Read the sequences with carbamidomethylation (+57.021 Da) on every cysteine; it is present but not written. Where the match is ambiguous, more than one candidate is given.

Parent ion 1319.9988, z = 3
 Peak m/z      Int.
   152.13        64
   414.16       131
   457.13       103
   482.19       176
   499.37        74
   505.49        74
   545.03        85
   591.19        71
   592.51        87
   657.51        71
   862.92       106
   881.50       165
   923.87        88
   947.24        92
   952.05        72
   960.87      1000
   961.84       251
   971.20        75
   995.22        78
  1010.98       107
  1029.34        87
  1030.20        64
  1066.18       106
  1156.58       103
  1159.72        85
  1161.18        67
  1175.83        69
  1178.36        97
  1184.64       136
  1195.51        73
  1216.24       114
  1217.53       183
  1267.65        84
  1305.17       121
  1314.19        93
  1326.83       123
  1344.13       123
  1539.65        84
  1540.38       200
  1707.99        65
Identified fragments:
  414.16 y4
  505.49 y9^2+
  545.03 b4
  881.50 y8
  960.87 y17^2+
  1217.53 y22^2+
  1344.13 b24-H2O^2+
  1539.65 y28^2+
Leading candidate: MYIHTSFPNNTFALGLDDPGTILWQDKPKQNPAAR picked at isotope +1 (prob. 0.45); MYIHTSFPNNTFALGLDDPGTILWQ[Deamidated]DKPKQNPAAR (prob. 0.05); other (prob. 0.50)
The extra dalton could be deamidation or an isotope peak.
Observed mass: 3956.975 Da (M+1 peak)

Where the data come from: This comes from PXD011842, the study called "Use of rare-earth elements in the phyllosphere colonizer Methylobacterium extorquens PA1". This one is from Methylorubrum extorquens PA1. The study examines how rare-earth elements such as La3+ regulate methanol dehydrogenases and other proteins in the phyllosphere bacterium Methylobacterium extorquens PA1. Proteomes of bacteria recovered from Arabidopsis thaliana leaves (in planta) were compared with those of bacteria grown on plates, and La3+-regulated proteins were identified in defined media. The sample: strain: PA1; material: bacterial cells. Protein digestion was performed with trypsin. Acquired on Orbitrap Fusion with HCD. Expect fragment mass errors of up to 0.5 m/z.